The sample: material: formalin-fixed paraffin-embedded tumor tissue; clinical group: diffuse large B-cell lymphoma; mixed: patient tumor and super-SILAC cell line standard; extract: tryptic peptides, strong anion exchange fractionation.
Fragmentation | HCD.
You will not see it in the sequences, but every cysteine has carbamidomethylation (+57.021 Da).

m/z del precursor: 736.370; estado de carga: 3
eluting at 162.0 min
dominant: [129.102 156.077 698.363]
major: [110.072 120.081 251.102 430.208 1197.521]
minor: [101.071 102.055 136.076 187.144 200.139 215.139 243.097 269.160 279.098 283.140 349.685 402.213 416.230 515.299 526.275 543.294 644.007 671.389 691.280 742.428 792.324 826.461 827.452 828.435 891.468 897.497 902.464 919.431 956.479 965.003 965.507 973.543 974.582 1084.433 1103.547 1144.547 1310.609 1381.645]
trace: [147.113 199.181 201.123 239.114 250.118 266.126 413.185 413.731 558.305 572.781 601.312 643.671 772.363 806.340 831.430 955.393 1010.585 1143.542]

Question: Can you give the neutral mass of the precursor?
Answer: Subtract 1.00728 from the m/z and multiply the result by 3: 2206.088 Da.

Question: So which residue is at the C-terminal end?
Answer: Histidine [H].

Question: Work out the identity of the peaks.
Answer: {"156.077": "y1", "698.363": "y6", "110.072": "imm. H", "251.102": "a2", "120.081": "imm. F", "430.208": "PGQF internal", "1197.521": "b10", "1084.433": "b9", "279.098": "b2", "543.294": "PGQFI internal", "283.140": "PGQ internal", "200.139": "AK internal", "136.076": "imm. Y", "1381.645": "b12", "1310.609": "b11", "269.160": "y2", "897.497": "y8", "827.452": "y14^2", "349.685": "y6^2", "826.461": "y7", "891.468": "y16^2", "101.071": "imm. Q", "965.507": "y17^2 M+1", "792.324": "b7", "102.055": "imm. E", "691.280": "b6", "956.479": "y17-NH3^2", "416.230": "y3", "526.275": "y4-H2O", "965.003": "y17^2", "413.731": "y7^2", "1010.585": "y9", "601.312": "y5", "955.393": "b8", "643.671": "y17^3", "239.114": "HT internal", "266.126": "GAH internal"}

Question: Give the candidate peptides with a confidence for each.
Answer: DYFGAHTYELLAKPGQFIH
Posterior probability: 99%